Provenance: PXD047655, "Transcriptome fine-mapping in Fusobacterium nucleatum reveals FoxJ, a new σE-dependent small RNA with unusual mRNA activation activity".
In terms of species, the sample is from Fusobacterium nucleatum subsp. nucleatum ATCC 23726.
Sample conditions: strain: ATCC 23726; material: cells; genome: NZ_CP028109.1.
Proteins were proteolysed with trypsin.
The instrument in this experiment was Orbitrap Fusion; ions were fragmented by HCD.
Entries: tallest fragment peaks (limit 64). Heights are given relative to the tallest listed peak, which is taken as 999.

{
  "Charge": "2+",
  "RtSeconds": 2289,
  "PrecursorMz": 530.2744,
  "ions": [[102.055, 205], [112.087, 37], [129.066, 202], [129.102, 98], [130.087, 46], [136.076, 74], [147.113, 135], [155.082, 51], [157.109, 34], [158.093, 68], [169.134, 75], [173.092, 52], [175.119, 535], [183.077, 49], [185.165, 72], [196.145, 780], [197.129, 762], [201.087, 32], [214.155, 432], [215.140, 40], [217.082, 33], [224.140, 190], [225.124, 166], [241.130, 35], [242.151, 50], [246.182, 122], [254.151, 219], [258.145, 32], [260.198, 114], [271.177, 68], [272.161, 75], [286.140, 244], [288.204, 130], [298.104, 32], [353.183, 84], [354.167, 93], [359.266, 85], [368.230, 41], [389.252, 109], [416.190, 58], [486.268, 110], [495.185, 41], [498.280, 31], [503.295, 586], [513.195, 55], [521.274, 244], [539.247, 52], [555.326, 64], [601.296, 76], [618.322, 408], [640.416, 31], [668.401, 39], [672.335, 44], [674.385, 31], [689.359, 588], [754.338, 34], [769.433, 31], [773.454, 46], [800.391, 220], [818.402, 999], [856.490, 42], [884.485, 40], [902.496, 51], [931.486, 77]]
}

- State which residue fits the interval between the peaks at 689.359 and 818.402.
  The two peaks differ by 129.043; this matches glutamate (E), residue mass 129.043.

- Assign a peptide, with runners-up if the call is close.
  QIEADNTIR
ID confidence: 99%

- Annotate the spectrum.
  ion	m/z
immonium E	102.055
immonium R-NH3	112.087
y1-H2O	157.109
y1-NH3	158.093
internal EA-CO	173.092
y1	175.119
internal EA-H2O	183.077
internal TI-H2O	197.129
internal EA	201.087
a2	214.155
internal TI	215.140
b2-H2O	224.140
b2-NH3	225.124
b2	242.151
y2-NH3	271.177
y2	288.204
b3-H2O	353.183
b3-NH3	354.167
y3	389.252
y4-NH3	486.268
y4	503.295
prec-H2O^2	521.274
b5-H2O	539.247
y5-NH3	601.296
y5	618.322
y6-NH3	672.335
y6	689.359
b7-H2O	754.338
y7-H2O	800.391
y7	818.402
y8	931.486
Apparently also in the isolation window: REVVAISER (2+), giving b5 555.326, y6 674.385, y7 773.454, b8 884.485, y8 902.496